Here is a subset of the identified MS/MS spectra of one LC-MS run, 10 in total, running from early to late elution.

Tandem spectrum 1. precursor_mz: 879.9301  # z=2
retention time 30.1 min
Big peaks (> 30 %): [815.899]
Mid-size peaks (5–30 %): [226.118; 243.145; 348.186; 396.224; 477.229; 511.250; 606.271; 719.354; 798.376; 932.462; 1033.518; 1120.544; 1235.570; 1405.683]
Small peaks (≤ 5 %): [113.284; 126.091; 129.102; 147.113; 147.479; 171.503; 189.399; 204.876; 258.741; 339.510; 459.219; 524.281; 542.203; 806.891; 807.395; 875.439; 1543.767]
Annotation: [(147.11, "y1 +K"), (348.19, "y3 +SN"), (477.23, "y4 +E"), (606.27, "y5 +E"), (719.35, "y6 +L"), (875.44, "y8 +GV"), (932.46, "y9 +G"), (1033.52, "y10 +T"), (1120.54, "y11 +S"), (1235.57, "y12 +D"), (1405.68, "y13 +K[Acetyl]"), (815.90, "y15++ +PQ"), (226.12, "b3 +GAP"), (524.28, "b5 +QK[Acetyl]"), (129.10, "y1-H2O"), (243.15, "y2-H2O"), (459.22, "y4-H2O"), (396.22, "internal-PQK[Acetyl]"), (511.25, "internal-PQK[Acetyl]D"), (126.09, "Imm-K(ac)-NH3")]
Proposed peptide: GAPQK[Acetyl]DSTGGVLEESNK
Match confidence: 95%
Organism: Homo sapiens; Order not fixed by the main ion series: G1-A2, G10-V11, S15-N16

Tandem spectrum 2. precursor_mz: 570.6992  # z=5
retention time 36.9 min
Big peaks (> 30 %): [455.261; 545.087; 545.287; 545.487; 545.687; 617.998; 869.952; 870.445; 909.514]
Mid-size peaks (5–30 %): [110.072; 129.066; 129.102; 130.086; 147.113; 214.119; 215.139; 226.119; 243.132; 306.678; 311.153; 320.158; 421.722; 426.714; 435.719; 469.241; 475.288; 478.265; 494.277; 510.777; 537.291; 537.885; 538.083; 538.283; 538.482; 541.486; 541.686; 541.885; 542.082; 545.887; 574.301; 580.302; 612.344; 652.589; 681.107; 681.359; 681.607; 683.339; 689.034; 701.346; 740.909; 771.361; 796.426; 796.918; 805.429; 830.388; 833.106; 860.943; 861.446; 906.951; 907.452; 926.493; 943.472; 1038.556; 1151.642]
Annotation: [(147.11, "y1 +K"), (475.29, "y4 +SLQ"), (612.34, "y5 +H"), (306.68, "y5++"), (909.51, "y8 +PSL"), (455.26, "y8++"), (1038.56, "y9 +E"), (1151.64, "y10 +I"), (740.91, "y13++ +SNK"), (494.28, "y13+++"), (805.43, "y14++ +E"), (537.29, "y14+++"), (869.95, "y15++ +E"), (580.30, "y15+++"), (926.49, "y16++ +L"), (618.00, "y16+++"), (689.03, "y19+++ +GGV"), (545.09, "y25^5"), (129.07, "b2 +GA"), (226.12, "b3 +P"), (129.10, "y1-H2O"), (130.09, "y1-NH3"), (510.78, "y9-H2O++"), (796.43, "y14-H2O++"), (796.92, "y14-NH3++"), (860.94, "y15-H2O++"), (861.45, "y15-NH3++"), (214.12, "internal-GGV"), (469.24, "internal-PQKD"), (110.07, "Imm-H"), (545.29, "y25^5 iso1"), (545.49, "y25^5 iso2"), (545.69, "y25^5 iso3")]
Proposed peptide: GAPQKDSTGGVLEESNKIEPSLHSLQK
Match confidence: 99%
Organism: Homo sapiens; Order not fixed by the main ion series: G1-A2, Q4-T8, G9-V11, S15-K17, P20-L22, S24-Q26

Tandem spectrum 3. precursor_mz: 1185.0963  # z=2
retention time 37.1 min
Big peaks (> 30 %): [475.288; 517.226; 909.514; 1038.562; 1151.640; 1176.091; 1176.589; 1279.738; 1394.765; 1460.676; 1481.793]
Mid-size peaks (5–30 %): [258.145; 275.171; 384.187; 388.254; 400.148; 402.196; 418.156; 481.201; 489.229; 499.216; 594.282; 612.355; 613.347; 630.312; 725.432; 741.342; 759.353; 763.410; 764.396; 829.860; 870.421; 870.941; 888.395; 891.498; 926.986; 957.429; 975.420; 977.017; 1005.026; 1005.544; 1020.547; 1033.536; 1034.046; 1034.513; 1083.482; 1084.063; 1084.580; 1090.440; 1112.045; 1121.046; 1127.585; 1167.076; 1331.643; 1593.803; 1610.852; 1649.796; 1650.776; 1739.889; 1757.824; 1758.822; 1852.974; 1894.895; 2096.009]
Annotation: [(275.17, "y2 +QK"), (388.25, "y3 +L"), (475.29, "y4 +S"), (612.36, "y5 +H"), (725.43, "y6 +L"), (909.51, "y8 +PS"), (1038.56, "y9 +E"), (1151.64, "y10 +I"), (1279.74, "y11 +K"), (1394.77, "y12 +N[Deamidated]"), (1481.79, "y13 +S"), (1610.85, "y14 +E"), (1739.89, "y15 +E"), (1852.97, "y16 +L"), (926.99, "y16++"), (1005.03, "y18++ +GV"), (1033.54, "y19++ +G"), (1084.06, "y20++ +T"), (1127.59, "y21++ +S"), (418.16, "b5"), (517.23, "b6 +V"), (630.31, "b7 +L"), (759.35, "b8 +E"), (888.40, "b9 +E"), (975.42, "b10 +S"), (1090.44, "b11 +N[Deamidated]"), (1331.64, "b13 +KI"), (1460.68, "b14 +E"), (1757.82, "b17 +PSL"), (1894.90, "b18 +H"), (1112.05, "b21++ +SLQ"), (258.15, "y2-NH3"), (891.50, "y8-H2O"), (1020.55, "y9-H2O"), (1593.80, "y14-NH3"), (400.15, "b5-H2O"), (499.22, "b6-H2O"), (741.34, "b8-H2O"), (957.43, "b10-H2O"), (870.42, "b17-H2O++"), (489.23, "a6"), (1176.09, "p-H2O++"), (1176.59, "p-NH3++"), (1034.05, "y19++ iso1"), (1758.82, "b17 iso1")]
Proposed peptide: DSTGGVLEESN[Deamidated]KIEPSLHSLQK
Match confidence: 99%
Organism: Homo sapiens; Order not fixed by the main ion series: P15-S16

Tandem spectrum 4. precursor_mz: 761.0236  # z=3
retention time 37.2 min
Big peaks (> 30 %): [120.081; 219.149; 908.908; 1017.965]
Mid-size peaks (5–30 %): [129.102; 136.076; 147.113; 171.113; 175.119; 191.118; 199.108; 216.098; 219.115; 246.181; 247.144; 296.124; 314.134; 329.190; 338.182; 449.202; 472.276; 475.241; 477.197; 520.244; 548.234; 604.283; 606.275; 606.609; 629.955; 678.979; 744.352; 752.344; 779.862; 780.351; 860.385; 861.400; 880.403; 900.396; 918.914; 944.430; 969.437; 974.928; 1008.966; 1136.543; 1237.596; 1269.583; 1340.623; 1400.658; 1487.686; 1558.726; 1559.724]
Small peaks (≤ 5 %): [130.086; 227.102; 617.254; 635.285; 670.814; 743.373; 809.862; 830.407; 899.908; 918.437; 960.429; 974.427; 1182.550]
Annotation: [(147.11, "y1 +K"), (1136.54, "y9"), (1237.60, "y10 +T"), (1400.66, "y11 +Y"), (1487.69, "y12 +S"), (744.35, "y12++"), (1558.73, "y13 +A"), (779.86, "y13++"), (861.40, "y14++ +Y"), (918.91, "y15++ +D"), (969.44, "y16++ +T"), (1017.97, "y17++ +P"), (678.98, "y17+++"), (247.14, "b2 +FV"), (129.10, "y1-H2O"), (130.09, "y1-NH3"), (960.43, "y16-H2O++"), (1008.97, "y17-H2O++"), (219.15, "a2"), (171.11, "internal-PT-CO"), (199.11, "internal-PT"), (296.12, "internal-PTD-H2O"), (314.13, "internal-PTD"), (477.20, "internal-PTDY"), (548.23, "internal-PTDYA"), (120.08, "Imm-F"), (136.08, "Imm-Y"), (1559.72, "y13 iso1")]
Proposed peptide: FVPTDYASYTQ[Deamidated]EHYRFAGK
Match confidence: 99%
Organism: Homo sapiens; Order not fixed by the main ion series: F1-V2, Q11-G18

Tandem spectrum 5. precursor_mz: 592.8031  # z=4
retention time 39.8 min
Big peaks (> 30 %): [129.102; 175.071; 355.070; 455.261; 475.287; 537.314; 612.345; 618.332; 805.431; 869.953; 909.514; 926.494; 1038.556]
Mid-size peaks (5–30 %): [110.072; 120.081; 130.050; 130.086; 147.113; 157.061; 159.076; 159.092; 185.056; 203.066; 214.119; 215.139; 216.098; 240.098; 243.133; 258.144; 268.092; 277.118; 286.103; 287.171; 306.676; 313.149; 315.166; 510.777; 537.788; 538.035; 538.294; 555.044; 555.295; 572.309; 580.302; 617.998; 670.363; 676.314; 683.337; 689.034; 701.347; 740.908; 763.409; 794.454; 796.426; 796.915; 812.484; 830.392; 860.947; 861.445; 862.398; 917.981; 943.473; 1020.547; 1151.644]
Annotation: [(147.11, "y1 +K"), (475.29, "y4 +SLQ"), (612.35, "y5 +H"), (306.68, "y5++"), (909.51, "y8 +PSL"), (455.26, "y8++"), (1038.56, "y9 +E"), (1151.64, "y10 +I"), (740.91, "y13++ +SNK"), (805.43, "y14++ +E"), (869.95, "y15++ +E"), (580.30, "y15+++"), (926.49, "y16++ +L"), (618.00, "y16+++"), (689.03, "y19+++ +GGV"), (203.07, "b2 +DS"), (129.10, "y1-H2O"), (130.09, "y1-NH3"), (258.14, "y2-NH3"), (794.45, "y7-H2O"), (1020.55, "y9-H2O"), (510.78, "y9-H2O++"), (796.43, "y14-H2O++"), (796.92, "y14-NH3++"), (860.95, "y15-H2O++"), (861.45, "y15-NH3++"), (917.98, "y16-NH3++"), (185.06, "b2-H2O"), (286.10, "b3-H2O"), (175.07, "a2"), (159.08, "internal-TG"), (214.12, "internal-GGV"), (215.14, "internal-LE-CO"), (216.10, "internal-TGG"), (243.13, "internal-LE"), (315.17, "internal-TGGV"), (110.07, "Imm-H"), (618.33, "y16+++ iso1")]
Proposed peptide: DSTGGVLEESNKIEPSLHSLQK
Match confidence: 99%
Organism: Homo sapiens; Order not fixed by the main ion series: D1-S2, G4-V6, S10-K12, P15-L17, S19-Q21

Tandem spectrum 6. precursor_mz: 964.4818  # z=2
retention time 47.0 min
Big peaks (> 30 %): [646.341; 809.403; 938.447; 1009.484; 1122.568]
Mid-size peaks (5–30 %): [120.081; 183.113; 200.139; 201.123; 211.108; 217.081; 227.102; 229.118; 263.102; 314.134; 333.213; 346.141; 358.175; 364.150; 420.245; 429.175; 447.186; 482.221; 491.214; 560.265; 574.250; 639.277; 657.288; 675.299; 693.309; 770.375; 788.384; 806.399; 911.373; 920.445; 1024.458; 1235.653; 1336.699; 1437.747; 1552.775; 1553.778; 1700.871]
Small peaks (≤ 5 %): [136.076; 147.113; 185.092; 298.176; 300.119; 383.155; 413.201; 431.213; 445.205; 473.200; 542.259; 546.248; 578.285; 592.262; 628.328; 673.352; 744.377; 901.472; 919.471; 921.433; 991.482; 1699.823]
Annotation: [(147.11, "y1 +K"), (333.21, "y3 +SV"), (420.25, "y4 +S"), (646.34, "y6 +PE"), (809.40, "y7 +Y"), (938.45, "y8 +E"), (1009.48, "y9 +A"), (1122.57, "y10 +L"), (1235.65, "y11 +L"), (1336.70, "y12 +T"), (1437.75, "y13 +T"), (1552.78, "y14 +D"), (229.12, "b2 +Q[Deamidated]V"), (491.21, "b4 +FD"), (592.26, "b5 +T"), (693.31, "b6 +T"), (806.40, "b7 +L"), (919.47, "b8 +L"), (628.33, "y6-H2O"), (920.45, "y8-H2O"), (991.48, "y9-H2O"), (211.11, "b2-H2O"), (358.18, "b3-H2O"), (473.20, "b4-H2O"), (574.25, "b5-H2O"), (675.30, "b6-H2O"), (788.38, "b7-H2O"), (901.47, "b8-H2O"), (201.12, "a2"), (217.08, "internal-DT"), (227.10, "internal-PE"), (263.10, "internal-FD"), (314.13, "internal-PES"), (346.14, "internal-FDT-H2O"), (364.15, "internal-FDT"), (431.21, "internal-DTTL"), (120.08, "Imm-F"), (136.08, "Imm-Y"), (1553.78, "y14 iso1")]
Proposed peptide: Q[Deamidated]VFDTTLLAEYPESSVK
Match confidence: 99%
Organism: Homo sapiens; Order not fixed by the main ion series: Q1-V2, P12-E13, S15-V16

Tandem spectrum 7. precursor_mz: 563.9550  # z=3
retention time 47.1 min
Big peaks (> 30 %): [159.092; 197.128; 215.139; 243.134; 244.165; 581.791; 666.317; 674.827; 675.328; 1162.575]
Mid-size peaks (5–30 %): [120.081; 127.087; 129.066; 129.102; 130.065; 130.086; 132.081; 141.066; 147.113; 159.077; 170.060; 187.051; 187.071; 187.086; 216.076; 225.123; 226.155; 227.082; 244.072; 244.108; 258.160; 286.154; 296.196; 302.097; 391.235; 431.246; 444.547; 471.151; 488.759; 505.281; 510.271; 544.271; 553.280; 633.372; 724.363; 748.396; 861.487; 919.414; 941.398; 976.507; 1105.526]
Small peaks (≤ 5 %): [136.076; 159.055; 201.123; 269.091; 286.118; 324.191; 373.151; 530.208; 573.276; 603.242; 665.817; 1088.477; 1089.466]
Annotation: [(147.11, "y1 +K"), (244.17, "y2 +P"), (391.24, "y3 +F"), (505.28, "y4 +N"), (633.37, "y5 +K"), (748.40, "y6 +D"), (861.49, "y7 +L"), (431.25, "y7++"), (976.51, "y8 +D"), (488.76, "y8++"), (553.28, "y9++ +E"), (1162.58, "y10 +G"), (581.79, "y10++"), (674.83, "y11++ +W"), (724.36, "y12++ +V"), (243.13, "b2 +EL"), (129.10, "y1-H2O"), (130.09, "y1-NH3"), (226.16, "y2-H2O"), (544.27, "y9-H2O++"), (573.28, "y10-NH3++"), (666.32, "y11-NH3++"), (225.12, "b2-H2O"), (324.19, "b3-H2O"), (510.27, "b4-H2O"), (215.14, "a2"), (159.08, "internal-GE-CO"), (187.07, "internal-GE"), (244.11, "internal-WG"), (258.16, "internal-VW-CO"), (286.15, "internal-VW"), (302.10, "internal-GED"), (373.15, "internal-WGE"), (120.08, "Imm-F"), (159.09, "Imm-W"), (675.33, "y11++ iso1")]
Proposed peptide: ELVWGEDLDKNFPK
Match confidence: 99%
Organism: Homo sapiens; Order not fixed by the main ion series: E1-L2

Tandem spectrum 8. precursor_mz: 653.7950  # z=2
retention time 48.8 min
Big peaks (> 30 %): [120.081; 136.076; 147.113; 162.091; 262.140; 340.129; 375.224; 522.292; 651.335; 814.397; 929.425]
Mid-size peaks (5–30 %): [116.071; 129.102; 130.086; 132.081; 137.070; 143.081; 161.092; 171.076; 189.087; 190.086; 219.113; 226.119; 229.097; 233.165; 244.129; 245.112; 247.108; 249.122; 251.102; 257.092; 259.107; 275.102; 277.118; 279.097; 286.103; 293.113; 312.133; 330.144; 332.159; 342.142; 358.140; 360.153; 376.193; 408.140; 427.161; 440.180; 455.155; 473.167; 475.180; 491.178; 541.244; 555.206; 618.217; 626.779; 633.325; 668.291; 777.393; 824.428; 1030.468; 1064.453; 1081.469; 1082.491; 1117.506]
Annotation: [(147.11, "y1 +K"), (262.14, "y2 +D"), (375.22, "y3 +L"), (522.29, "y4 +F"), (651.34, "y5 +E"), (814.40, "y6 +Y"), (929.43, "y7 +D"), (1030.47, "y8 +T"), (1117.51, "y9 +S"), (190.09, "b1 +[Acetyl]-F"), (277.12, "b2 +S"), (129.10, "y1-H2O"), (130.09, "y1-NH3"), (244.13, "y2-H2O"), (245.11, "y2-NH3"), (633.33, "y5-H2O"), (259.11, "b2-H2O"), (360.15, "b3-H2O"), (475.18, "b4-H2O"), (162.09, "a1"), (249.12, "a2"), (161.09, "internal-ST-CO"), (171.08, "internal-ST-H2O"), (189.09, "internal-ST"), (251.10, "internal-DY-CO"), (275.10, "internal-YE-H2O"), (279.10, "internal-DY"), (293.11, "internal-YE"), (408.14, "internal-DYE"), (440.18, "internal-YEF"), (555.21, "internal-DYEF"), (120.08, "Imm-F"), (136.08, "Imm-Y")]
Proposed peptide: [Acetyl]-FSTDYEFLDK
Match confidence: 99%
Organism: Homo sapiens; Order not fixed by the main ion series: none

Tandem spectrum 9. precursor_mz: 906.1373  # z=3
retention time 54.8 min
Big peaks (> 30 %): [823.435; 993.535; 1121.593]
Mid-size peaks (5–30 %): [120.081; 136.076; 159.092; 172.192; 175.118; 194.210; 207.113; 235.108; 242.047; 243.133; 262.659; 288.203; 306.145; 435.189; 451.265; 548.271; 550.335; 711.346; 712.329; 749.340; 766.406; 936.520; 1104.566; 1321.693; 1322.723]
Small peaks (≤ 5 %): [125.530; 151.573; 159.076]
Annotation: [(175.12, "y1 +R"), (288.20, "y2 +L"), (451.27, "y3 +Y"), (550.34, "y4 +V"), (766.41, "y6 +TD"), (823.44, "y7 +G"), (936.52, "y8 +I"), (993.54, "y9 +G"), (1121.59, "y10 +Q"), (1321.69, "y12 +SL"), (235.11, "b2 +AY"), (306.15, "b3 +A"), (435.19, "b4 +E"), (711.35, "b6 +YL"), (1104.57, "y10-NH3"), (207.11, "a2"), (159.08, "internal-GT"), (136.08, "Imm-Y")]
Proposed peptide: AYAEYLGGSLQLQSLQGIGTDVYLR via the M+1 peak
Match confidence: 85%
Organism: Homo sapiens; Order not fixed by the main ion series: A1-Y2, Y5-L6, G7-Q13, S14-L15, T20-D21

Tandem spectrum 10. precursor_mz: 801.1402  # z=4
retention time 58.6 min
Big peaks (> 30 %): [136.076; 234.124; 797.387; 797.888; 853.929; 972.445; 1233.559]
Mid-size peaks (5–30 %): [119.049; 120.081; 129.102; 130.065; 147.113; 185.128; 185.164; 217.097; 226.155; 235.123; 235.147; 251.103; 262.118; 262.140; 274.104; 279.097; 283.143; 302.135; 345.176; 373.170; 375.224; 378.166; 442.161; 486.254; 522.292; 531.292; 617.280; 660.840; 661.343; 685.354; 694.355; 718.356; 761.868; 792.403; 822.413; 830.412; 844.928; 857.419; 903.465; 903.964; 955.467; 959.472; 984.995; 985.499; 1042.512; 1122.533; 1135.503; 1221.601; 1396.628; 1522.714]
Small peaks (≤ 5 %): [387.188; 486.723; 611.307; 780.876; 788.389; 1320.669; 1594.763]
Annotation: [(147.11, "y1 +K"), (262.14, "y2 +D"), (375.22, "y3 +L"), (522.29, "y4 +F"), (685.35, "y5 +Y"), (822.41, "y6 +H"), (959.47, "y7 +H"), (1122.53, "y8 +Y"), (1221.60, "y9 +V"), (611.31, "y9++"), (1320.67, "y10 +V"), (660.84, "y10++"), (718.36, "y11++ +D"), (761.87, "y12++ +S"), (797.39, "y13++ +A"), (853.93, "y14++ +L"), (903.47, "y15++ +V"), (985.00, "y16++ +Y"), (1042.51, "y17++ +D"), (262.12, "b2 +NF"), (792.40, "b7"), (955.47, "b8 +Y"), (1233.56, "b10 +YD"), (617.28, "b10++"), (1396.63, "b11 +Y"), (129.10, "y1-H2O"), (788.39, "y13-H2O++"), (844.93, "y14-H2O++"), (234.12, "a2"), (185.13, "internal-LA"), (226.16, "internal-PK"), (251.10, "internal-YD-CO"), (274.10, "internal-ASD"), (279.10, "internal-YD"), (302.14, "internal-SDV"), (373.17, "internal-ASDV"), (378.17, "internal-DYV"), (387.19, "internal-LASD"), (442.16, "internal-YYD"), (531.29, "internal-PKSAF"), (694.36, "internal-PKSAFY"), (120.08, "Imm-F"), (136.08, "Imm-Y"), (661.34, "y10++ iso1"), (797.89, "y13++ iso1"), (903.96, "y15++ iso1"), (985.50, "y16++ iso1")]
Proposed peptide: NFPKSAFYYDYVLASDVVYHHYFLDK
Match confidence: 99%
Organism: Homo sapiens; Order not fixed by the main ion series: N1-F2, P3-F7

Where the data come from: Organism: Homo sapiens. Digest: trypsin. Spectra were acquired by HCD fragmentation.